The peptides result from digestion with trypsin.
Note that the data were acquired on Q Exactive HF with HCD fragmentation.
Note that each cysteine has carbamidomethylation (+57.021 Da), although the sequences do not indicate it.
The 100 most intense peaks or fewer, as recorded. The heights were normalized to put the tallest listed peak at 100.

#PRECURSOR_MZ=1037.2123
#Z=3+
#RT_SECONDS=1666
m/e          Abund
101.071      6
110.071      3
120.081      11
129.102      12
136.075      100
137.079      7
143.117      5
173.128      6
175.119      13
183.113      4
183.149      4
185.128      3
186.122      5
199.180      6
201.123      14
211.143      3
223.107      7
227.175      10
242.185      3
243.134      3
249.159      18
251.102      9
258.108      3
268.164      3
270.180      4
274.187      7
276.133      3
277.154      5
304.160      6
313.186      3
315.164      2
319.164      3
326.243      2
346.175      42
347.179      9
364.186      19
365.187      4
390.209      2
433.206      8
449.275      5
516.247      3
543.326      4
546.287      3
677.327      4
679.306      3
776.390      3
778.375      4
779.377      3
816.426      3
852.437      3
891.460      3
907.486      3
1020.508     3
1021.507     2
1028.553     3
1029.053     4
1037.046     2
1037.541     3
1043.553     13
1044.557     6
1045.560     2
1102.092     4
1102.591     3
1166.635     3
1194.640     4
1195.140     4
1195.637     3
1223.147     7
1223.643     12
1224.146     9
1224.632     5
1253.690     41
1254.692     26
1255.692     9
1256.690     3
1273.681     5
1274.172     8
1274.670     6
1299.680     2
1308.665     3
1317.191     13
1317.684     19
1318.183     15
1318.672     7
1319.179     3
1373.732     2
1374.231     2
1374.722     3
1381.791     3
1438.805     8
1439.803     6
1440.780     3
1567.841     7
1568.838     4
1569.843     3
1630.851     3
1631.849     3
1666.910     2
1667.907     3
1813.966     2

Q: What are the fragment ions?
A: y1 +R at 175.119; y2 +E at 304.160; y3 +E at 433.206; y4 +L at 546.287; y5 +M at 677.327; y6 +V at 776.390; y9 +PAV at 1043.553; y11 +PL at 1253.690; y12 +K at 1381.791; y13 +G at 1438.805; y14 +E at 1567.841; y15 +V at 1666.910; y16 +F at 1813.966; y16++ at 907.486; y18++ +LE at 1028.553; y19++ +F at 1102.092; y22++ +GGA at 1194.640; y23++ +G at 1223.147; y24++ +T at 1273.681; y25++ +S at 1317.191; y26++ +I at 1373.732; b2 +IS at 201.123; b3 +Y at 364.186; y25-NH3++ at 1308.665; b2-H2O at 183.113; b3-H2O at 346.175; a2 at 173.128; PL-CO internal at 183.149; GK internal at 186.122; PL internal at 211.143; SY-CO internal at 223.107; LE internal at 243.134; YI-CO internal at 249.159; SY internal at 251.102; PAV internal at 268.164; AVV internal at 270.180; GAF internal at 276.133; YI internal at 277.154; EGK internal at 315.164; F immonium at 120.081; Y immonium at 136.075; Y immonium iso1 at 137.079; b3-H2O iso1 at 347.179; b3 iso1 at 365.187; y18++ iso1 at 1029.053; y9 iso1 at 1044.557; y9 iso2 at 1045.560; y19++ iso1 at 1102.591; y22++ iso1 at 1195.140; y22++ iso2 at 1195.637; y23++ iso1 at 1223.643; y23++ iso2 at 1224.146; y11 iso1 at 1254.692; y11 iso2 at 1255.692; y11 iso3 at 1256.690; y24++ iso1 at 1274.172; y24++ iso2 at 1274.670; y25++ iso1 at 1317.684; y25++ iso2 at 1318.183; y26++ iso1 at 1374.231; y26++ iso2 at 1374.722; y13 iso1 at 1439.803; y14 iso1 at 1568.838; y14 iso2 at 1569.843; y15 iso1 at 1667.907

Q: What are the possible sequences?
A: ISYISTGGGAFLEFVEGKPLPAVVMLEER
Match confidence: firm

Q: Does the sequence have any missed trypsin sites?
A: It has none.

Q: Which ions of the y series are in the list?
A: y1, y2, y3, y4, y5, y6, y9, y11, y12, y13, y14, y15, y16, y18, y19, y22, y23, y24, y25 and y26.

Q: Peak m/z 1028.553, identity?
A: The ion at m/z 1028.553 is y18++, corresponding to the last 18 residues (LEFVEGKPLPAVVMLEER), charge 2+.

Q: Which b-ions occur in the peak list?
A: b2 and b3.